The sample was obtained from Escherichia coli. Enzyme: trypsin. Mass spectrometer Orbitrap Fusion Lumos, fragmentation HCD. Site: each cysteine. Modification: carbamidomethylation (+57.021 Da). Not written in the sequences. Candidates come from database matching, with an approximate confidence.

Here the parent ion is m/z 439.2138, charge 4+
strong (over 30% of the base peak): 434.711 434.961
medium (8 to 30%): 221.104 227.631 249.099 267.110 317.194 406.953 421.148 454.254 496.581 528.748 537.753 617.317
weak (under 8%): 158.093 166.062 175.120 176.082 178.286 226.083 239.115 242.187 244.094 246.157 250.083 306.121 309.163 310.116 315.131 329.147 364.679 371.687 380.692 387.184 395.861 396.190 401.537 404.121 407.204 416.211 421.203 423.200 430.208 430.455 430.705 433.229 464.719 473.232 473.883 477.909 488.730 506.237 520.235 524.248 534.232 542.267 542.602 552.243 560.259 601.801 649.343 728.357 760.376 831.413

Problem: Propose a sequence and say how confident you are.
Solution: EHGDLKENAE(+14.02)YHAAR
Confidence: very likely

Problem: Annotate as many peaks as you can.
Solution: y1 at 175.120, y2 at 246.157, y3 at 317.194, y4 at 454.254, y4^2+ at 227.631, y5 at 617.317, y5^2+ at 309.163, y6 at 760.376, y6^2+ at 380.692, y7 at 831.413, y7^2+ at 416.211, y8^2+ at 473.232, y9^2+ at 537.753, y10^2+ at 601.801, y10^3+ at 401.537, y13^3+ at 496.581, y14^3+ at 542.267, y14^4+ at 406.953, b2 at 267.110, b5 at 552.243, y1-NH3 at 158.093, y6-H2O^2+ at 371.687, y7-H2O^2+ at 407.204, y8-NH3^2+ at 464.719, y9-H2O^2+ at 528.748, y11-H2O^2+ at 649.343, b2-H2O at 249.099, b3-H2O at 306.121, b4-H2O at 421.148, b5-H2O at 534.232, b7-H2O^2+ at 396.190, b9-H2O^2+ at 488.730, b10-H2O^2+ at 560.259, a2 at 239.115, a5 at 524.248, precursor-H2O^4+ at 434.711, precursor-NH3^4+ at 434.961, int EN-H2O at 226.083, int LK at 242.187, int EN at 244.094, int HGD at 310.116, int ENA at 315.131, int NAE(+14.02) at 329.147, int HGDL at 423.200, y14^3+ 13C at 542.602